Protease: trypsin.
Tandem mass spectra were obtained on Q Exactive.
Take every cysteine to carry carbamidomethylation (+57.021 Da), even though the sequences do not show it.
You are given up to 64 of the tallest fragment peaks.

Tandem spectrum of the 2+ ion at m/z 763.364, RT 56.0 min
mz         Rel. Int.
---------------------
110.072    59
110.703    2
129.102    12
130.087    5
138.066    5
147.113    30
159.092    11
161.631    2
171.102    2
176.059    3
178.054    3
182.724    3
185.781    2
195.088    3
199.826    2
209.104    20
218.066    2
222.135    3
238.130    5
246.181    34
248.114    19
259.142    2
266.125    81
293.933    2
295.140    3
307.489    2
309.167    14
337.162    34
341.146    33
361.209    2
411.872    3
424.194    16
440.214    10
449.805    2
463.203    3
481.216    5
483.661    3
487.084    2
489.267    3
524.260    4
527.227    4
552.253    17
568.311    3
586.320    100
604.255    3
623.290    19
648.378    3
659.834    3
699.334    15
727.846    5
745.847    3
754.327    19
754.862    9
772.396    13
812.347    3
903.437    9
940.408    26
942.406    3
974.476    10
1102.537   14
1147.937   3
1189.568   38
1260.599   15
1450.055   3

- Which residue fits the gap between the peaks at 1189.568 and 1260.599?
  The residue mass of alanine (A) is 71.037, which matches the gap of 71.031.

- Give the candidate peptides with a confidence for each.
  AGHASGAAMWPGADVK
Assignment confidence: 99%

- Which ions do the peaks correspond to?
  - 110.072: Imm-H
- 129.102: y1-H2O
- 130.087: y1-NH3
- 147.113: y1
- 159.092: Imm-W
- 195.088: int GH
- 209.104: int HA
- 238.130: a3
- 246.181: y2
- 248.114: b3-H2O
- 266.125: b3
- 309.167: a4
- 337.162: b4
- 341.146: int PGAD
- 361.209: y3
- 424.194: b5
- 440.214: int PGADV
- 463.203: b6-H2O
- 481.216: b6
- 489.267: y5
- 524.260: a7
- 552.253: b7
- 568.311: y6-H2O
- 586.320: y6
- 623.290: b8
- 699.334: y14++
- 727.846: y15++
- 754.327: b9
- 772.396: y7
- 903.437: y8
- 940.408: b10
- 974.476: y9
- 1102.537: y11
- 1189.568: y12
- 1260.599: y13

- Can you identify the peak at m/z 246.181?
  m/z 246.181: y2, the last 2 residues (VK), charge 1+.

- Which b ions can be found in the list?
  b3, b4, b5, b6, b7, b8, b9 and b10.